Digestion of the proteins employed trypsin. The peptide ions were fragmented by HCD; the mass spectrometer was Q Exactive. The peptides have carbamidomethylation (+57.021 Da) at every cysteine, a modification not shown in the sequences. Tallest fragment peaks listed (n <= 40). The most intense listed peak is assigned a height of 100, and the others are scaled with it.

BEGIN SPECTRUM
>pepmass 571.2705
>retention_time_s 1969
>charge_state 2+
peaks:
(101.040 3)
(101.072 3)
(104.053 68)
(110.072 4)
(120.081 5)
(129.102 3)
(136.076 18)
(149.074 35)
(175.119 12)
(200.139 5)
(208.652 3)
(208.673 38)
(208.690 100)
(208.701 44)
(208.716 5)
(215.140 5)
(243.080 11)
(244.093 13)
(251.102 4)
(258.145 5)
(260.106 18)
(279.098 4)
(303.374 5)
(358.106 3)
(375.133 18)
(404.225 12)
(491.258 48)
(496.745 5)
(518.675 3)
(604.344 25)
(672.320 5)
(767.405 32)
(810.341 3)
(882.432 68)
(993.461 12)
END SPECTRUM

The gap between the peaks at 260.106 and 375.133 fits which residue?
The observed gap, 115.027, agrees with the residue mass of aspartate (D), 115.027.

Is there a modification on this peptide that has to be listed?
Modifications to report: none.

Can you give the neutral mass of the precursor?
M = (m/z − 1.00728) × 2 = 1140.526 Da.

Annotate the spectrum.
y8 = 882.432, M immonium = 104.053, y5 = 491.258, y7 = 767.405, y6 = 604.344, Y immonium = 136.076, b2 = 260.106, b3 = 375.133, int(QD) = 244.093, y4 = 404.225, y1 = 175.119, y9-NH3 = 993.461, b2-NH3 = 243.080, y9-H2O++ = 496.745, int(DY-CO) = 251.102, int(DY) = 279.098, b3-NH3 = 358.106, Q immonium = 101.072

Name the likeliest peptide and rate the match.
MQDYLSATGR (confident, 99%)

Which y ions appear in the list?
y1, y4, y5, y6, y7 and y8.

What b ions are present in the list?
b2 and b3.